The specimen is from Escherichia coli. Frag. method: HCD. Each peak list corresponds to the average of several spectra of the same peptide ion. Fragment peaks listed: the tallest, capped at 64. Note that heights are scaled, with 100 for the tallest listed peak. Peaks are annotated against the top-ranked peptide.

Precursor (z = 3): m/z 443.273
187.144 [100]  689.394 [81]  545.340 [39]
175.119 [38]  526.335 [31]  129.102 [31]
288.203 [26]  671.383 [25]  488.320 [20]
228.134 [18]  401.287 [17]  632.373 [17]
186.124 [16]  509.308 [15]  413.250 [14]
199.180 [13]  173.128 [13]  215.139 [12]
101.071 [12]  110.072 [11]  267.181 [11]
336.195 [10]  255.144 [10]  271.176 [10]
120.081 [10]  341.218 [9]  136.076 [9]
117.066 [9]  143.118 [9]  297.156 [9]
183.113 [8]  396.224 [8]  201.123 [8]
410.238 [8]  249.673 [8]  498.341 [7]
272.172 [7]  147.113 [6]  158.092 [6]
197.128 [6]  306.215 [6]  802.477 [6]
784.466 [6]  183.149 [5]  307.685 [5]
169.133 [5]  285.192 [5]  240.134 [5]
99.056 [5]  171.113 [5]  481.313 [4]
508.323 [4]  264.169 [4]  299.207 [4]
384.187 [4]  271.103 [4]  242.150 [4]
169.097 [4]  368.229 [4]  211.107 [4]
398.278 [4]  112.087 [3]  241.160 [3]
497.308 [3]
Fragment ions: 101.071 immonium Q; 112.087 immonium R-NH3; 143.118 int. LG-CO; 158.092 y(1)-NH3; 169.097 b(2)-NH3; 171.113 int. LG; 173.128 int. SI-CO; 175.119 y(1); 183.113 int. SI-H2O; 186.124 b(2); 201.123 int. SI; 228.134 int. VQ; 242.150 int. QL; 264.169 y(5)-H2O++; 267.181 b(3)-H2O; 271.176 y(2)-NH3; 285.192 b(3); 288.203 y(2); 307.685 y(6)-H2O++; 336.195 y(7)-H2O++; 341.218 int. VQL; 396.224 b(4)-NH3; 401.287 y(3); 413.250 b(4); 488.320 y(4); 498.341 a(5); 508.323 b(5)-H2O; 509.308 b(5)-NH3; 526.335 b(5); 545.340 y(5); 632.373 y(6); 671.383 y(7)-H2O; 689.394 y(7); 784.466 y(8)-H2O; 802.477 y(8)
Best candidate: GKVQLLGSGSILR, probability 0.99
Modifications: none; Molecular formula: C58H106N18O17; Calculated mass: 1326.7983 Da; Protein's organism: Escherichia coli; Residues whose order the peaks leave open: G1-K2